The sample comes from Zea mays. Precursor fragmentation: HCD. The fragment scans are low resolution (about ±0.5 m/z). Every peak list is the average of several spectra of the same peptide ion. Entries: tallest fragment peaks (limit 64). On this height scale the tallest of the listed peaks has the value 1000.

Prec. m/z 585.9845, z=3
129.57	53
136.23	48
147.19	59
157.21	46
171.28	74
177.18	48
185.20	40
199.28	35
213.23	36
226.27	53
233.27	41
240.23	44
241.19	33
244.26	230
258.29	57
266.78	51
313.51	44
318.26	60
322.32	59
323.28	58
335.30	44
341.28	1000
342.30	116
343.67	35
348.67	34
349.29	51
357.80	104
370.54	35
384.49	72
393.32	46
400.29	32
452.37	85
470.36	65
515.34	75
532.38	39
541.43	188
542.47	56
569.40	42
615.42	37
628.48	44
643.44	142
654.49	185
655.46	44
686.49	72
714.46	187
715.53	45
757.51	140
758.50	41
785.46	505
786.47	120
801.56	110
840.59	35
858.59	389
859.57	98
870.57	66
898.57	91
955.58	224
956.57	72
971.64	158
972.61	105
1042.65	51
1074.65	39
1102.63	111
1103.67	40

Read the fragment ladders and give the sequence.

Taking the precursor at m/z 585.9845 with its charge of 3+, we get a neutral mass of 1754.932 Da.

The y ions, taken from the C-terminus, build up from water plus a proton (19.018):
y1 147.19: +128.17 = K/Q
y2 244.26: +97.07 = P
y3 341.28: +97.02 = P
y4 470.36: +129.08 = E
y5 541.43: +71.07 = A
y6 654.49: +113.06 = L/I
y7 801.56: +147.07 = F
y8 858.59: +57.03 = G
y9 971.64: +113.05 = L/I
y10 1042.65: +71.01 = A
From the last y ion to the intact peptide (MH+): 713.29 = a stretch that the mass alone does not identify

b ladder, read from the N-terminal end, beginning with a proton (1.007):
b2 258.29: +257.28 = a gap that may be A + W, or E + K/Q, or R + T (this step gives no order)
b4 515.34: +257.05 = a gap that may be A + W, or E + K/Q, or R + T (this step gives no order)
b5 643.44: +128.10 = K/Q
b6 714.46: +71.02 = A
b7 785.46: +71.00 = A
b8 898.57: +113.11 = L/I
b9 955.58: +57.01 = G
b10 1102.63: +147.05 = F

Sequence with mass gaps: [gap 257.28][gap 257.05](K/Q)AALGFLAEPP(K/Q). L is written for L/I.

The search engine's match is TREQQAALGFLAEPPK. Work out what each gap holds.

- TR: calculated 257.149, observed 257.28
- EQ: calculated 257.101, observed 257.05
Its calculated mass is 1754.932 Da, and the precursor gives 1754.932.

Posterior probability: 99%
Assigned peaks: y(1) 147.19; y(3)++ 171.28; y(2)-H2O 226.27; b(2)-H2O 240.23; y(2) 244.26; b(2) 258.29; b(5)++ 322.32; y(3) 341.28; b(6)++ 357.80; b(7)++ 393.32; y(4)-H2O 452.37; y(4) 470.36; b(4) 515.34; y(5) 541.43; y(5) 13C 542.47; a(5) 615.42; b(5) 643.44; y(6) 654.49; y(6) 13C 655.46; a(6) 686.49; b(6) 714.46; b(6) 13C 715.53; b(7) 785.46; b(7) 13C 786.47; y(7) 801.56; y(8)-H2O 840.59; y(8) 858.59; y(8) 13C 859.57; b(8) 898.57; b(9) 955.58; b(9) 13C 956.57; y(9) 971.64; y(9) 13C 972.61; y(10) 1042.65; b(10) 1102.63; b(10) 13C 1103.67